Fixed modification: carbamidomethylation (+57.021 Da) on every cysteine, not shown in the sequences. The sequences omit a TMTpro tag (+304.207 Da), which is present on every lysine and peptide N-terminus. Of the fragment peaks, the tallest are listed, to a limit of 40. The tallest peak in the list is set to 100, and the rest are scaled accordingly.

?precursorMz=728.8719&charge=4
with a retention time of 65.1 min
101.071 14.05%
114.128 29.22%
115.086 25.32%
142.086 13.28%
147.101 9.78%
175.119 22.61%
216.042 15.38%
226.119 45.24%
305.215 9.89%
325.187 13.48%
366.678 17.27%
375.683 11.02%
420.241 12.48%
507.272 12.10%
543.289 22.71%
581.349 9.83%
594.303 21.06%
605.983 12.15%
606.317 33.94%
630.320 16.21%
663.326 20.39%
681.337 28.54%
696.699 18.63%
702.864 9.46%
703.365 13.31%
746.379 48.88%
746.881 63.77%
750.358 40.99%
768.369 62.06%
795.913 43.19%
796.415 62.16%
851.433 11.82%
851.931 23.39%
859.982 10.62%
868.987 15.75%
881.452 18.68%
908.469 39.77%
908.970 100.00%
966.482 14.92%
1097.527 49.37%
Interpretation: DSSSSLTDPQVSY[Phospho]VKSPAAER
Certainty: almost certain
Mods: phosphorylation on Y13
Explained intensity: 72%
Bonds covered: 14 of 20
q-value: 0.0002
Taxon: Homo sapiens
Ion assignments:
101.071 immonium Q
175.119 y1
216.042 immonium Y(ph)
226.119 int(PQ)
305.215 tag ion
325.187 int(PQV)
420.241 b1
507.272 b2
543.289 y5
581.349 y8²⁺
594.303 b3
605.983 y13³⁺
630.320 y6
663.326 b4-H2O
681.337 b4
702.864 y9²⁺
703.365 y9²⁺ 13C
746.379 y10²⁺
746.881 y10²⁺ 13C
750.358 b5-H2O
768.369 b5
795.913 y11²⁺
796.415 y11²⁺ 13C
851.433 y12-NH3²⁺
851.931 y12-NH3²⁺ 13C
881.452 b6
908.469 y13²⁺
1097.527 b8

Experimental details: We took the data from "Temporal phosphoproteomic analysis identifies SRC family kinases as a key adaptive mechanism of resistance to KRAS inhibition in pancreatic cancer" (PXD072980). Organism: Homo sapiens. Recorded for this sample: strain: Panc 04.03; material: pancreatic cancer cells. Digestion of the proteins employed trypsin. Instrument: Orbitrap Exploris 480, HCD.